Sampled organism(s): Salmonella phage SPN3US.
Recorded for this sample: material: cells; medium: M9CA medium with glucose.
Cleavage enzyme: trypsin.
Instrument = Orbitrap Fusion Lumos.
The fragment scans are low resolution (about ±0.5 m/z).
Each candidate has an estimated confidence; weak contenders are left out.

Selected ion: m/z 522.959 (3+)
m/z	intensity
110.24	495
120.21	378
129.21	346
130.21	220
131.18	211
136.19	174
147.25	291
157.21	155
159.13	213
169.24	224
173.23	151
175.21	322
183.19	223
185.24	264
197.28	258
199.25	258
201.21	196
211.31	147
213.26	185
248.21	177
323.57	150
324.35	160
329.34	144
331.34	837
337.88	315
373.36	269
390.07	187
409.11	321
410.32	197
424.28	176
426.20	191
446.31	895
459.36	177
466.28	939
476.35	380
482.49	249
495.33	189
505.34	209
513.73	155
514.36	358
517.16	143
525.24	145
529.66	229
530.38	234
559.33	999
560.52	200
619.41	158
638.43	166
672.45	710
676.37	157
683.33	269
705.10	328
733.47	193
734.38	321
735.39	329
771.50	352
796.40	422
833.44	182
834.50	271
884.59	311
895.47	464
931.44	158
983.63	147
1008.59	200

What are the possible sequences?
* GTNSSHVLVLIDGVR (confidence 99%)

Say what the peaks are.
110.24 = immonium H; 159.13 = b2; 175.21 = y1; 331.34 = y3; 446.31 = y4; 517.16 = precursor-H2O³⁺; 559.33 = y5; 560.52 = y5 M+1; 638.43 = b13-H2O²⁺; 672.45 = y6; 683.33 = b7; 705.10 = y13²⁺; 771.50 = y7; 796.40 = b8; 884.59 = y8; 895.47 = b9; 983.63 = y9; 1008.59 = b10